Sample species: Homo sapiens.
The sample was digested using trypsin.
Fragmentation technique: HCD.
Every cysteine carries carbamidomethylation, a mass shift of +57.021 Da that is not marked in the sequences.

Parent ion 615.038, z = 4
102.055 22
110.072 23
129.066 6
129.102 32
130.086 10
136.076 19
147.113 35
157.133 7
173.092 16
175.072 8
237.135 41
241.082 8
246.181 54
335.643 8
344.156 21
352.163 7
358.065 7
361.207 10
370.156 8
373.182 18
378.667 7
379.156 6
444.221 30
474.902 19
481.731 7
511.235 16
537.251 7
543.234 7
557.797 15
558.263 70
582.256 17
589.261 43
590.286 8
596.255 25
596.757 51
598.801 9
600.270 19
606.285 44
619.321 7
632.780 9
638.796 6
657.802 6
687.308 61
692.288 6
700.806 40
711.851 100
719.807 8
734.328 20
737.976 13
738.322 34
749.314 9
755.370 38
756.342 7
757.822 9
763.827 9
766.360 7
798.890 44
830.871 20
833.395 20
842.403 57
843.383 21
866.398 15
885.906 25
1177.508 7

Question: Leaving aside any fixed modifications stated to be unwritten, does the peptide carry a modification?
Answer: Modifications to report: none.

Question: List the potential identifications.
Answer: RTDANESSSSPEIRDQHADDVK
Reliability: 0.99

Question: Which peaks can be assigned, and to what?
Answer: 102.055 -> imm(E); 110.072 -> imm(H); 129.102 -> y1-H2O; 130.086 -> y1-NH3; 147.113 -> y1; 175.072 -> SS internal; 246.181 -> y2; 335.643 -> b6-NH3²⁺; 344.156 -> b6²⁺; 361.207 -> y3; 373.182 -> b3; 378.667 -> b7-H2O²⁺; 379.156 -> b7-NH3²⁺; 444.221 -> b4; 474.902 -> y12³⁺; 537.251 -> RDQH internal; 558.263 -> b5; 590.286 -> y10-NH3²⁺; 598.801 -> y10²⁺; 687.308 -> b6; 711.851 -> y12²⁺; 737.976 -> b20³⁺; 755.370 -> y13²⁺; 798.890 -> y14²⁺; 833.395 -> y15-H2O²⁺; 842.403 -> y15²⁺; 885.906 -> y16²⁺